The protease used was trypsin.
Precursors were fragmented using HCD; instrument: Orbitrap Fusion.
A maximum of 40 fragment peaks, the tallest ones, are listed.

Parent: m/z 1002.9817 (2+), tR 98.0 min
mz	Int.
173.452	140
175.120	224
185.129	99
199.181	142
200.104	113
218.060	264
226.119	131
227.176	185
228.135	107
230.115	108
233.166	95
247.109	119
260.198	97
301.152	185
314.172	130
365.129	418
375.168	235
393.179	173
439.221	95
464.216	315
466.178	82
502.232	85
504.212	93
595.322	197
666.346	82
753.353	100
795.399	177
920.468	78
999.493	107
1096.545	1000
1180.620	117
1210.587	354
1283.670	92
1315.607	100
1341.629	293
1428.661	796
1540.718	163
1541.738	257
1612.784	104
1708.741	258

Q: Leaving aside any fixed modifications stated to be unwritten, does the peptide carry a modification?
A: No reportable modification.

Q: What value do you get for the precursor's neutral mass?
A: 2003.949 Da = 2 × (m/z − 1.00728).

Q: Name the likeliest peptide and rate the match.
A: YTQAISMNPGFAESYLGR
Confidence: 0.99

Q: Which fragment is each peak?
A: y1 (175.120), AI internal (185.129), QA internal (200.104), TQ internal (230.115), b2-H2O (247.109), TQA internal (301.152), b3-H2O (375.168), b3 (393.179), b4 (464.216), PGFAE internal (502.232), y5 (595.322), y7 (795.399), y9 (999.493), y10 (1096.545), y11 (1210.587), y12 (1341.629), y13 (1428.661), y14 (1541.738), y15 (1612.784)
Probably co-isolated: C[Carbamidomethyl]GFTPQYDELENLYEK (2+, m/z 1003.44): b2 (218.060), b3 (365.129), y3 (439.221), b4 (466.178), y5 (666.346), y10 (1315.607), y12 (1540.718)